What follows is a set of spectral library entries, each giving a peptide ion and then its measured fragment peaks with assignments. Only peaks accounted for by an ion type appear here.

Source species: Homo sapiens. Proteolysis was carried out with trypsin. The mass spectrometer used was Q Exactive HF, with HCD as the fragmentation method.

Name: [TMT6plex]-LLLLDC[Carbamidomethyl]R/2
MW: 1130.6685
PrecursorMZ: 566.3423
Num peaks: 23
112.087 5 imm. R-NH3
133.043 8 imm. C(cam)
157.108 2 y1-H2O
158.092 11 y1-NH3
175.119 19 y1
199.180 5 LL-CO internal
227.175 5 LL internal
230.170 59 tag ion
276.065 3 DC[Carbamidomethyl] internal
315.259 15 a1
317.139 2 y2-H2O
318.123 18 y2-NH3
335.149 100 y2
343.254 33 b1
428.344 5 a2
433.150 4 y3-NH3
456.338 40 b2
541.428 4 a3
569.423 28 b3
676.345 3 y5
682.507 6 b4
789.428 7 y6
797.533 17 b5
Confidence: 99%

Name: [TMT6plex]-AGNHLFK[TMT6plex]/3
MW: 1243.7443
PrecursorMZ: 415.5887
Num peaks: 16
110.072 100 imm. H
120.081 7 imm. F
230.170 32 tag ion
273.212 3 a1
296.656 3 b4-NH3++
301.207 7 b1
305.169 6 b4++
330.233 2 a2
358.229 13 b2
376.276 23 y1
472.272 69 b3
523.344 36 y2
581.336 13 a4
592.304 6 b4-NH3
609.331 8 b4
636.428 5 y3
Confidence: 99%

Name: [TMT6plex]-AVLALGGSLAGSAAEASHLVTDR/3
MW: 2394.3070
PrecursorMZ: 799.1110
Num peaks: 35
110.072 46 imm. H
145.061 5 GS internal
158.093 7 y1-NH3
173.129 7 SL-CO internal
175.119 37 y1
185.128 6 LA internal
201.123 5 SL internal
225.098 7 SH internal
230.170 44 tag ion
251.150 6 HL internal
301.207 13 b1
338.182 5 SHL internal
372.280 5 a2
391.194 8 y3
400.275 27 b2
409.220 5 ASHL internal
490.262 15 y4
513.360 37 b3
584.397 100 b4
603.347 14 y5
697.481 36 b5
740.409 7 y6
754.503 18 b6
811.524 25 b7
827.437 14 y7
870.562 11 a8
880.546 37 b8-H2O
898.477 19 y8
898.556 42 b8
1027.518 12 y9
1098.554 18 y10
1169.592 8 y11
1256.621 6 y12
1313.646 15 y13
1384.683 9 y14
Confidence: 99%

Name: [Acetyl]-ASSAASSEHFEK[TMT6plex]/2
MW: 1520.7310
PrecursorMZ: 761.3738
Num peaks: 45
110.072 44 imm. H
114.055 14 b1
141.066 2 SA-H2O internal
157.061 10 SS-H2O internal
159.077 6 SA internal
175.071 4 SS internal
183.076 13 b2-H2O
201.087 15 b2
228.098 20 SSA-H2O internal
230.114 8 SAA internal
230.170 51 tag ion
246.108 5 SSA internal
249.098 9 EH-H2O internal
257.140 10 HF-CO internal
260.124 3 a3
267.109 9 EH internal
270.108 84 b3-H2O
285.135 12 HF internal
288.119 16 b3
317.146 6 SSAA internal
341.145 83 b4-H2O
354.141 7 SEH internal
359.156 42 b4
376.276 50 y1
396.167 9 EHF-H2O internal
414.178 7 EHF internal
430.193 21 b5
441.173 5 SSEH internal
487.308 6 y2-H2O
499.214 4 b6-H2O
503.264 4 y6++
505.318 64 y2
517.226 3 b6
546.781 3 y7++
652.387 100 y3
789.445 31 y4
870.357 5 b9
900.478 5 y5-H2O
918.487 9 y5
1005.520 13 y6
1074.543 3 y7-H2O
1092.552 15 y7
1145.580 3 y8-H2O
1163.590 10 y8
1234.624 3 y9
Confidence: 99%

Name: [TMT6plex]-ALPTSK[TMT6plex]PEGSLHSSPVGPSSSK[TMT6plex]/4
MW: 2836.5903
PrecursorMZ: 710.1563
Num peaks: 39
110.072 100 imm. H
155.081 5 GP internal
157.097 6 VG internal
169.134 20 PV-CO internal
185.092 5 SP internal
197.128 5 PV internal
207.088 7 HS-H2O internal
225.098 6 HS internal
230.170 47 tag ion
254.150 5 PVG internal
273.212 8 a1
301.207 31 b1
367.716 6 y5++
376.276 17 y1
386.296 9 a2
414.291 33 b2
463.308 24 y2
528.845 37 b6++
550.340 28 y3
559.663 5 b12+++
559.998 6 b12+++ iso1
588.674 8 b13+++
637.372 27 y4
641.892 12 b8++
670.403 8 b9++
699.421 4 b5
704.914 13 b10-H2O++
713.919 65 b10++
734.424 41 y5
761.457 7 b11-H2O++
770.461 58 b11++
773.435 4 y6-H2O
791.446 70 y6
838.990 8 b12++
839.492 9 b12++ iso1
882.506 4 b13++
890.514 13 y7
987.567 15 y8
1074.598 3 y9
Confidence: 99%

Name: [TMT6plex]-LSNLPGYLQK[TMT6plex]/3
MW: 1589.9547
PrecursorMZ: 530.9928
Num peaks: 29
136.076 84 imm. Y
155.082 32 PG internal
230.170 57 tag ion
244.157 5 y2-NH3++
315.259 10 a1
318.145 9 PGY internal
343.254 22 b1
376.276 62 y1
402.292 4 a2
412.276 5 b2-H2O
430.286 23 b2
486.324 9 y2-H2O
487.308 40 y2-NH3
504.334 53 y2
516.335 19 a3
526.319 10 b3-H2O
544.329 100 b3
600.392 6 y3-NH3
617.418 27 y3
629.419 38 a4
657.413 57 b4
754.466 4 b5
780.482 5 y4
783.492 6 a6
794.461 3 b6-NH3
811.487 31 b6
837.503 9 y5
946.555 8 a7
974.552 3 b7
Confidence: 99%